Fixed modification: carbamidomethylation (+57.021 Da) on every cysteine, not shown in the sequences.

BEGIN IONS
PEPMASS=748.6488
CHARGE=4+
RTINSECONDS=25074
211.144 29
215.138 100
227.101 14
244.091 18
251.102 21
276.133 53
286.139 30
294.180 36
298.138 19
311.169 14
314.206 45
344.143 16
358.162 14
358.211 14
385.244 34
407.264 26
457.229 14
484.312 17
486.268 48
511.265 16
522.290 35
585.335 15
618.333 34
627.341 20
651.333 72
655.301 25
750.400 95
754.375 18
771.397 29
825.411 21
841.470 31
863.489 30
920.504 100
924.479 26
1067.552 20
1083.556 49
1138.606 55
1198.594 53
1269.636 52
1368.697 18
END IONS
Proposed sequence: TIVAVNKDPEAPIFQVADYGLVEDLFK
Certainty: 99%
Chemical formula: C139H215N31O42
Matched intensity: 80%
Backbone bonds with an ion: 17 of 26
From protein: Electron transfer flavoprotein subunit alpha (TRIADDRAFT_63743, B3RRS3)
Location: 302-328
Explained peaks:
mz,ion
211.144,int PI
215.138,b2
227.101,int PE
276.133,int FQ
286.139,int VAD
294.180,y2
298.138,int PEA
314.206,b3
344.143,int VED
358.162,int EDL
358.211,int PIF
385.244,b4
407.264,y3
457.229,int LVED
484.312,b5
486.268,int PIFQ
522.290,y4
585.335,int PIFQV
618.333,b12^2
651.333,y5
750.400,y6
841.470,b8
863.489,y7
920.504,y8
1138.606,b11
1198.594,y10
1269.636,y11
1368.697,y12

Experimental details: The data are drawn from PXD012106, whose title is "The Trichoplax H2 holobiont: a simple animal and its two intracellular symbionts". Material from Trichoplax sp. H2 was analysed. Sample details: material: whole animals. The enzyme used for digestion was trypsin. The spectra come from Q Exactive, and fragmentation was by HCD.